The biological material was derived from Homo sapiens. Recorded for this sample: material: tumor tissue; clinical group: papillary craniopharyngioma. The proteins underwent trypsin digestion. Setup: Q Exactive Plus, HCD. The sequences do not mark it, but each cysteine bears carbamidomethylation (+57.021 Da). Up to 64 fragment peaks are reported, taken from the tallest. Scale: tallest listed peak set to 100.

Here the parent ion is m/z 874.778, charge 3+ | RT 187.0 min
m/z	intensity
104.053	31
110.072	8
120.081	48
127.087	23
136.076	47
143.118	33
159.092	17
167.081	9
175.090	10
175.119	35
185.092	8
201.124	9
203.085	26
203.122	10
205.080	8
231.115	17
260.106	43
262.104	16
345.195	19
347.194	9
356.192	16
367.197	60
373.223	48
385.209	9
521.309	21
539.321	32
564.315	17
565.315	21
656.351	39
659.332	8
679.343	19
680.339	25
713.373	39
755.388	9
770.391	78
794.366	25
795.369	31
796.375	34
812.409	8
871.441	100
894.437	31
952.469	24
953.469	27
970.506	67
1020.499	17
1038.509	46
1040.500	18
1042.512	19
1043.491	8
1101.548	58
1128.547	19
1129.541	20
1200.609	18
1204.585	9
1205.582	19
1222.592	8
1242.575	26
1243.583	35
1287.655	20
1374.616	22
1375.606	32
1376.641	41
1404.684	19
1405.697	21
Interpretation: LTGPGLSEGPEPSISVMVTGGPWPTR, secure
Formula: C116H184N30O37S
Backbone bonds with an ion: 16 of 25
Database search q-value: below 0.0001
From protein: Marginal zone B- and B1-cell-specific protein (MZB1, Q8WU39)
Residues: 113-138
Protein's organism: Homo sapiens
Residues the ladder does not order: L1-T2, G3-L6, S7-E8, P10-E11, P12-S13, P22-W23, P24-T25
Interpreted peaks: 871.44 y8, 770.39 y7, 970.51 y9, 1101.55 y10, 373.22 y3, 1038.51 b11, 656.35 y5, 713.37 y6, 175.12 y1, 539.32 b6, 104.05 imm M, 953.47 y9-NH3, 1405.70 b15-H2O isotope, 521.31 b6-H2O, 1287.66 y12, 1042.51 y20++, 1404.68 b15-H2O, 1200.61 y11, 1020.50 b11-H2O, 231.12 VM internal, 159.09 imm W, 356.19 y3-NH3, 203.12 VM-CO internal, 167.08 PS-H2O internal, 1204.59 y24++, 201.12 LS internal, 755.39 b8, 385.21 PSIS internal, 1222.59 b13, 185.09 PS internal, 812.41 b9